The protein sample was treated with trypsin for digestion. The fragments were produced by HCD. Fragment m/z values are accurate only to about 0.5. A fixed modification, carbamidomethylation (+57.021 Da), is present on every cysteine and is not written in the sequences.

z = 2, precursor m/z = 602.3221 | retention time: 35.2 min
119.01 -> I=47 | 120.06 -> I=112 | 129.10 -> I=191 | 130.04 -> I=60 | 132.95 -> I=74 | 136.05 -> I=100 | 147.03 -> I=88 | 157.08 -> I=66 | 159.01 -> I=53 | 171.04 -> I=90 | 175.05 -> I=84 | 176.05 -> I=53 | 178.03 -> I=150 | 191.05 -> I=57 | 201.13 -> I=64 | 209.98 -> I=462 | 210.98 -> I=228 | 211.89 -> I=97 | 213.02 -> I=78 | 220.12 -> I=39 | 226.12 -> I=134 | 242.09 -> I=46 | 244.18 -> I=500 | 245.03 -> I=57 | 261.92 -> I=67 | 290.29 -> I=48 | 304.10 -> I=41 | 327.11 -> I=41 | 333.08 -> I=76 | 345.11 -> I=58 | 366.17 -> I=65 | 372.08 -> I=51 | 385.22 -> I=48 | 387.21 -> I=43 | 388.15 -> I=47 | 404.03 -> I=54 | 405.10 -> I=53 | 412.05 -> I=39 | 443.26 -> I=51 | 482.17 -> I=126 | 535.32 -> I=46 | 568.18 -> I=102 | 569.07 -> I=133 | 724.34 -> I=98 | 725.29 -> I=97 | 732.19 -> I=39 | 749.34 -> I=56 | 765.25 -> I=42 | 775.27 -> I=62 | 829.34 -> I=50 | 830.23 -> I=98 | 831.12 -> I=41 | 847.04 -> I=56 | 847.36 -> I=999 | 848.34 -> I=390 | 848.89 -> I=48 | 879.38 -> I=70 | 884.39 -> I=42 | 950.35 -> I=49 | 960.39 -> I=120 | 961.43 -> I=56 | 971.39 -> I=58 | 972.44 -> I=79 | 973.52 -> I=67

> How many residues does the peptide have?
10 residues long.

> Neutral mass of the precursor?
Multiplying (m/z − 1.00728) by 2 gives a neutral mass of 1202.630 Da.

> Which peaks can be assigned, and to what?
b7 847.36, y2 244.18, b7+i 848.34, a1 or y1-H2O 129.10, a2 or y2-H2O 226.12, b4 482.17, b8 960.39, Imm-Y 136.05, b7-NH3 830.23, y1 147.03, b8+i 961.43, b7-H2O 829.34, y8 950.35, b7-NH3+i 831.12

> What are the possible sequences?
RPIDSYDIPK, confident

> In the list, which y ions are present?
y1, y2 and y8.

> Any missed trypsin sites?
It has none.

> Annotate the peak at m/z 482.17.
The peak at m/z 482.17 is the ion b4, which here means the first 4 residues (RPID), charge 1+.

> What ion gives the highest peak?
mz=847.36; ion=b7; description=the first 7 residues (RPIDSYD), charge 1+